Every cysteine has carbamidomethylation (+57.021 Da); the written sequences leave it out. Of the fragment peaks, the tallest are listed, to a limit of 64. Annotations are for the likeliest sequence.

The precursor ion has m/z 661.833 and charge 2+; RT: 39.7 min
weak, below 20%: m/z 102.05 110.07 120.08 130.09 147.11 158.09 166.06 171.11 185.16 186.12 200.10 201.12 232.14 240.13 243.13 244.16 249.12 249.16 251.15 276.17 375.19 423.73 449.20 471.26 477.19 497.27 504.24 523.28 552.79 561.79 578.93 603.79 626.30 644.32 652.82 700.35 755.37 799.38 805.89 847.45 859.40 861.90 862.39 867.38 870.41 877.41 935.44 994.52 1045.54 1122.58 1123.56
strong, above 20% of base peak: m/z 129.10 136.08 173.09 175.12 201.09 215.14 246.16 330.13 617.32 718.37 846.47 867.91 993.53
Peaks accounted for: 102.05 immonium E; 120.08 immonium F; 158.09 y1-NH3; 173.09 a2; 175.12 y1; 201.09 b2; 215.14 int(TI); 243.13 int(IE); 246.16 y2; 276.17 int(FK); 330.13 b3; 375.19 y3; 423.73 y7^2; 449.20 a4; 477.19 b4; 497.27 y8^2; 504.24 y4; 552.79 y9-H2O^2; 561.79 y9^2; 617.32 y5; 718.37 y6; 846.47 y7; 993.53 y8; 1122.58 y9
Leading candidate: AEEFKTIEEAR 99%
Mods: none
Molecular formula: C57H91N15O21
Cleavages seen: 9 of 10

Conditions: The proteins underwent trypsin digestion.